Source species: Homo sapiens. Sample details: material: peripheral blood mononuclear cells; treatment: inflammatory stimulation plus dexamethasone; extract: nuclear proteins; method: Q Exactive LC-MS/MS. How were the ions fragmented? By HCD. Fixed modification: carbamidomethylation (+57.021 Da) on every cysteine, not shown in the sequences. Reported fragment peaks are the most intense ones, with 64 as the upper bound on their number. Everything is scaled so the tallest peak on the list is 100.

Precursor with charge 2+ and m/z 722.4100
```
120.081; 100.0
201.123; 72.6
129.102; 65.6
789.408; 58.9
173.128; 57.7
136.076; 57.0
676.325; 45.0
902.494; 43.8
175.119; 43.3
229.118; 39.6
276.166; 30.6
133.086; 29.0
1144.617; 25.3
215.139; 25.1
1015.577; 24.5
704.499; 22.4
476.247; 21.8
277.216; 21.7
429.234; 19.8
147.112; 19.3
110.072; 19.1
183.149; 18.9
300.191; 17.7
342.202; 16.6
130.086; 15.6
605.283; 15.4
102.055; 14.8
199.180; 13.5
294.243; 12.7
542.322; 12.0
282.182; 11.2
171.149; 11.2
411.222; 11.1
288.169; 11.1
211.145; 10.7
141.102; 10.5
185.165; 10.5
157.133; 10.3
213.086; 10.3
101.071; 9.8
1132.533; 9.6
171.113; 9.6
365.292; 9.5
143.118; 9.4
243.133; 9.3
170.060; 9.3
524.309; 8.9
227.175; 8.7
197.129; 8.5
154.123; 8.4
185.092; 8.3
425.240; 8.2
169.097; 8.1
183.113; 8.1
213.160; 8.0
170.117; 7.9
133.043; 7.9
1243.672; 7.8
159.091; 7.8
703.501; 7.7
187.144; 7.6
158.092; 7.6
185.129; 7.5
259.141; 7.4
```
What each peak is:
102.055  imm. E
157.133  int(LA-28)
158.092  y1-17
173.128  a2
175.119  y1
183.113  b2-18
185.129  int(LA)
185.165  int(LV-28)
199.180  int(LI-28)
201.123  b2
213.160  int(LV)
215.139  int(EL-28)
227.175  int(LI)
229.118  int(VE)
243.133  int(EL)
259.141  y2-17
276.166  y2
282.182  b3-18
300.191  b3
342.202  int(LVE)
411.222  b4-18
429.234  b4
476.247  y4
524.309  b5-18
542.322  b5
605.283  y5
676.325  y6
789.408  y7
902.494  y8
1015.577  y9
1144.617  y10
Shortlist:
1. SLVELILAEAETR [99%]
Calculated mass: 1442.7981 Da
Precursor mass error: +5.1 ppm
Intensity explained: 55%
Observed mass: 1442.805 Da
Residues the ladder does not order: S1-L2, A10-E11